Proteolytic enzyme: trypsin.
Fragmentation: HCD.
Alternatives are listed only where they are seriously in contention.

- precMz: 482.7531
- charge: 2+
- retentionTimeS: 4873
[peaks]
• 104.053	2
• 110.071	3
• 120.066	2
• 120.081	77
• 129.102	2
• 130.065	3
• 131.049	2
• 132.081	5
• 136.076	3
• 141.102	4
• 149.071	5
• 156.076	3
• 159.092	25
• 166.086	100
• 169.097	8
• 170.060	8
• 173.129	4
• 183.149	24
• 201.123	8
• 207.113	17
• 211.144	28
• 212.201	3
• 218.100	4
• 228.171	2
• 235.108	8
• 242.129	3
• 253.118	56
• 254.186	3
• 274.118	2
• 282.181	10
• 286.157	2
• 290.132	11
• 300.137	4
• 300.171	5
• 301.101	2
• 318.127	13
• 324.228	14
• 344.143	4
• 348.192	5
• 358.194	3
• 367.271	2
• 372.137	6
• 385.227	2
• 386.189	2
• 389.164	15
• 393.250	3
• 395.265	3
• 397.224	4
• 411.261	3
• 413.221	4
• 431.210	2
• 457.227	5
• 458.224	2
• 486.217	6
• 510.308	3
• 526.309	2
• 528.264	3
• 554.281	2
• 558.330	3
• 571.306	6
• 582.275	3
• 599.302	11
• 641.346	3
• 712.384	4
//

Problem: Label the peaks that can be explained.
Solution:
104.053 → imm M
120.081 → imm F
141.102 → internal AP-28
159.092 → imm W
166.086 → y(1)
169.097 → internal AP
173.129 → internal LS-28
183.149 → internal PI-28
201.123 → internal LS
211.144 → internal PI
235.108 → y(2)-18
253.118 → y(2)
282.181 → internal API
290.132 → a(2)
300.137 → internal MAP
318.127 → b(2)
324.228 → internal PIL
348.192 → y(3)-18
389.164 → b(3)
395.265 → internal APIL
411.261 → internal PILS
413.221 → internal MAPI
458.224 → a(4)
486.217 → b(4)
558.330 → y(5)-18
571.306 → a(5)
599.302 → b(5)
712.384 → b(6)

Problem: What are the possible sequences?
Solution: WMAPILSF
Assignment confidence: firm, 99%
Not ruled out: none found

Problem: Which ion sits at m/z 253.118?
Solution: Assignment for m/z 253.118: y(2), i.e. the last 2 residues (SF), charge 1+.

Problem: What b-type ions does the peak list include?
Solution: b2, b3, b4, b5 and b6.